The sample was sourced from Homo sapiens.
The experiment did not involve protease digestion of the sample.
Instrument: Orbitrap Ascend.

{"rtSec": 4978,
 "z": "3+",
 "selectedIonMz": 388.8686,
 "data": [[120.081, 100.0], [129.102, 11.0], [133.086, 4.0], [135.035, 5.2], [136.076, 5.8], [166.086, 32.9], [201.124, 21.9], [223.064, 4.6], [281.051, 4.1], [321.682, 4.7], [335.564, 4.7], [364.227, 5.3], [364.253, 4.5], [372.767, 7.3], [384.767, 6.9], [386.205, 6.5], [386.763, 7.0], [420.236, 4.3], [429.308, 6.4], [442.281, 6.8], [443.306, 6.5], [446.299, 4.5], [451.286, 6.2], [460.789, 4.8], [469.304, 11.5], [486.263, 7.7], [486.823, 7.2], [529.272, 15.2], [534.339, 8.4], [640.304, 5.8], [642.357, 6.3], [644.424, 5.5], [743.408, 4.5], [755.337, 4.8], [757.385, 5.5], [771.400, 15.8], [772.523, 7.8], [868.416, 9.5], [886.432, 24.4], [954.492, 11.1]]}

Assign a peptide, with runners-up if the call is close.
REKDLEDLF [99%]

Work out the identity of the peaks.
{"imm. F": 120.081, "y1": 166.086, "b7": 886.432, "b6": 771.400, "b4": 529.272, "b7-18": 868.416, "b6(2+)": 386.205, "b5": 642.357, "b5(2+)": 321.682, "a6": 743.408}

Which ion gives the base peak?
Peak at m/z 120.081, assigned imm. F: the immonium ion of phenylalanine.